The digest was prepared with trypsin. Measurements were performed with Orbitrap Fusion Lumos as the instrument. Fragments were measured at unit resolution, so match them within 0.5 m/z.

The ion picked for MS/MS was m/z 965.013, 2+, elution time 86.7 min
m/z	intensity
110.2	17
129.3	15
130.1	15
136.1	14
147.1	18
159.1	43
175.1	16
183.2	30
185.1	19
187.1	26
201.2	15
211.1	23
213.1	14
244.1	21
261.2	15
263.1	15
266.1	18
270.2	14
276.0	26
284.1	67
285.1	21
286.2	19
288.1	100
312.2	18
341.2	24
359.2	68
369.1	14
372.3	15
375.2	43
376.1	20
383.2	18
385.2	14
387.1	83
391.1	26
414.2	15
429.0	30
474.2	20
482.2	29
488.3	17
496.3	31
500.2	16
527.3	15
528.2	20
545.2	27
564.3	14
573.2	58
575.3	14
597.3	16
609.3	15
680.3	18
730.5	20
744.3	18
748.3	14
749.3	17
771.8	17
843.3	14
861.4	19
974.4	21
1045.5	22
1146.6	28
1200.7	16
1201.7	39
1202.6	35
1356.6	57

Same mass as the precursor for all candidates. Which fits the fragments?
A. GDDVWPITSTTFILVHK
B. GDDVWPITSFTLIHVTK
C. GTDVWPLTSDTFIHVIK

A fits best. The b and y ions that match come to 12 for A, 9 for B and 5 for C.

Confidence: 0.99
Fragment assignments:
- b3+, 288.1
- b4+, 387.1
- a4+, 359.2
- y2+, 284.1
- b5+, 573.2
- y12+, 1356.6
- imm W, 159.1
- y4+, 496.3
- y10+, 1146.6
- a5+, 545.2
- y9+, 1045.5
- y2-H2O+, 266.1
- y3+, 383.2
- y1+, 147.1
- y5+, 609.3
- b4-H2O+, 369.1